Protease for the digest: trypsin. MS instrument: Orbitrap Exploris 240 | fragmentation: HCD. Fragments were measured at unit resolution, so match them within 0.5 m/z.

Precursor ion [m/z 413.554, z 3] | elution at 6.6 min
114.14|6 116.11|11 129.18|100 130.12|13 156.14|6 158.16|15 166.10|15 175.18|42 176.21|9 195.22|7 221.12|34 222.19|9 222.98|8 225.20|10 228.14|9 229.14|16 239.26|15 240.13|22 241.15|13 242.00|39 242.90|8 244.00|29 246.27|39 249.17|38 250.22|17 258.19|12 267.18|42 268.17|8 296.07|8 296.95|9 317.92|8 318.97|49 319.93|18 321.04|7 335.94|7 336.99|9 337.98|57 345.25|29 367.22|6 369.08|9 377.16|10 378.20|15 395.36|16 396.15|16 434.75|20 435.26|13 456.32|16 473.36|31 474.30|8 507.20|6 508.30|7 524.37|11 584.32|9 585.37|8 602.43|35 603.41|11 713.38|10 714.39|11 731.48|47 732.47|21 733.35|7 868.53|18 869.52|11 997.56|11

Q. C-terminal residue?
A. Arginine, R.

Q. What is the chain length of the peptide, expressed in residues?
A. 10 residues.

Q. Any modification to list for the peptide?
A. No, there is none to report.

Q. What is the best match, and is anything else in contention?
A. LKEHEEQVAR
P(correct): 99%

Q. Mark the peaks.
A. 318.97 is b5++, 731.48 is y6, 175.18 is y1, 246.27 is y2, 602.43 is y5, 473.36 is y4, 345.25 is y3, 732.47 is y6 iso1, 434.75 is y7++, 868.53 is y7, 456.32 is y4-NH3, 158.16 is y1-NH3, 997.56 is y8, 714.39 is y6-NH3, 603.41 is y5 iso1, 869.52 is y7 iso1, 225.20 is b2-NH3, 474.30 is y4 iso1, 508.30 is b4